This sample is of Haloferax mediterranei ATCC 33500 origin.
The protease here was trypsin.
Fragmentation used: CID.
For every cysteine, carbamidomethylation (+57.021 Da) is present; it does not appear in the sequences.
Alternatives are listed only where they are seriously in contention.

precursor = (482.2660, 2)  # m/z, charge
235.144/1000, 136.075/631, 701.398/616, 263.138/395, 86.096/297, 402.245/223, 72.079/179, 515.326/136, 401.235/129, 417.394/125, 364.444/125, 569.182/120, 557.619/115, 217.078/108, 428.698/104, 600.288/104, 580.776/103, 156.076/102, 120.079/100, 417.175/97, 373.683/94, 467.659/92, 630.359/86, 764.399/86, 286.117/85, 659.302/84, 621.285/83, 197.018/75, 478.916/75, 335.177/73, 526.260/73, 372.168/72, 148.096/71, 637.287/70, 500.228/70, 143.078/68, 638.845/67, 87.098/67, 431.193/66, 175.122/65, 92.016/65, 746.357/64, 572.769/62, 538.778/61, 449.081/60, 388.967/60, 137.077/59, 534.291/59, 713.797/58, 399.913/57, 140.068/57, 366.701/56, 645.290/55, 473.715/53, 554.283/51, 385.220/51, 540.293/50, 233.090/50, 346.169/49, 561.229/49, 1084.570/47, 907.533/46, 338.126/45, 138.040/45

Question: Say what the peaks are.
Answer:
  175.122 y(1)+ +R
  402.245 y(3)+ +LN
  515.326 y(4)+ +L
  630.359 y(5)+ +D
  701.398 y(6)+ +A
  263.138 b(2)+ +YV
  385.220 y(3)-NH3+
  431.193 b(4)-H2O+
  235.144 a(2)+
  72.079 imm. V
  86.096 imm. L/I
  136.075 imm. Y
  87.098 imm. L/I iso1
  137.077 imm. Y iso1

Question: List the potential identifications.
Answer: YVADLLNR - confident, 99%

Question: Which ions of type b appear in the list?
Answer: b2.

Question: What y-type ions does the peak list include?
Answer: y1, y3, y4, y5 and y6.